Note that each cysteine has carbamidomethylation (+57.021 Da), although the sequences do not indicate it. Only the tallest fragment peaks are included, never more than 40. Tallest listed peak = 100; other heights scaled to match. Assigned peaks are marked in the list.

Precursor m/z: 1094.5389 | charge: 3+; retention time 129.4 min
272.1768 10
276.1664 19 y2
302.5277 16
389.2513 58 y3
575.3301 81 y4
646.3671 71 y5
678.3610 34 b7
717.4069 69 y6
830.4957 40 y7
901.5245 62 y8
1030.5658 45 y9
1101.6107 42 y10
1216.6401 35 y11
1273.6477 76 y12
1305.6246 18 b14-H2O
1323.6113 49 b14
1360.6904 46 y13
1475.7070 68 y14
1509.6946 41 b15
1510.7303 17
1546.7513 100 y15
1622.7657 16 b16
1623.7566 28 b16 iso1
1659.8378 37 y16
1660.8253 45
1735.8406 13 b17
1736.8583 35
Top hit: VEHAAGILDDGSSAWLIADSGDAEALAAWLTR
Assignment confidence: 99%
Chemical formula: C144H221N39O49
Calculated mass: 3280.6000 Da
Mass error: -1.6 ppm
Precursor neutral mass: 3280.595 Da
Residues whose order the peaks leave open: V1-I7, L8-A14, T31-R32

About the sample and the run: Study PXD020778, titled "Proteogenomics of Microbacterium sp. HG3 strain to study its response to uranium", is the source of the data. Organism of origin: Microbacterium sp. Conditions of this sample: strain: HG3. The digest was prepared with trypsin. Instrument = Q Exactive HF.